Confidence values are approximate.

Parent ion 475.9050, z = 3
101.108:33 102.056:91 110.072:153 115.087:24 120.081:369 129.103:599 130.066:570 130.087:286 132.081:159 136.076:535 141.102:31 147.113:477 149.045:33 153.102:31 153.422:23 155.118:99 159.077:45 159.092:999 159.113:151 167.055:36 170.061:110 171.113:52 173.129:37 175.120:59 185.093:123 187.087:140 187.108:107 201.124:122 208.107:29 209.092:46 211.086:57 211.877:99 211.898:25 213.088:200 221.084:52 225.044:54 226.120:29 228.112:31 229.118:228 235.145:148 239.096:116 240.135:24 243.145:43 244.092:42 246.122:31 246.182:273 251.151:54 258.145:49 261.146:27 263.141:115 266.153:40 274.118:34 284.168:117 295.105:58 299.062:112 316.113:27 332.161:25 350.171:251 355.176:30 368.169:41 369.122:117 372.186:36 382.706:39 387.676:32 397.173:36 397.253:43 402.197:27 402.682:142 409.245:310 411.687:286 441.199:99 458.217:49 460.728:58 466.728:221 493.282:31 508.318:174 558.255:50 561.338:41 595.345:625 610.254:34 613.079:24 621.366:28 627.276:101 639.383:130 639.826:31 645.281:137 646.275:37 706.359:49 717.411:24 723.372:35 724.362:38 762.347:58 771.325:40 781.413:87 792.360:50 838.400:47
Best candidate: KNEEGSWSVYVK (confidence 99%)
Chemical formula: C64H96N16O21
Theoretical neutral mass: 1424.6936 Da
Precursor error: -0.3 ppm
Intensity explained: 46%
Cleavages seen: 9 of 11
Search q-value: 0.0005
Taxon: Clostridioides difficile
Order not shown by the fragments: K1-N2, E4-G5
Peak annotations: 101.108 a1, 102.056 imm E, 129.103 y1-H2O, 130.087 y1-NH3, 136.076 imm Y, 147.113 y1, 159.092 imm W, 226.120 b2-NH3, 243.145 b2, 246.182 y2, 316.113 int(EEG), 332.161 int(SVY-H2O), 350.171 int(SVY), 372.186 b3, 382.706 y6-NH3++, 409.245 y3, 508.318 y4, 558.255 b5, 595.345 y5, 627.276 b6-H2O, 645.281 b6, 781.413 y6

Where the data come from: Sample origin: Clostridioides difficile 630. Conditions of this sample: strain: 630; material: spores; extract: total spore proteins, urea 8 M. Digestion was done with trypsin. How were the spectra acquired? On Q Exactive HF, using HCD.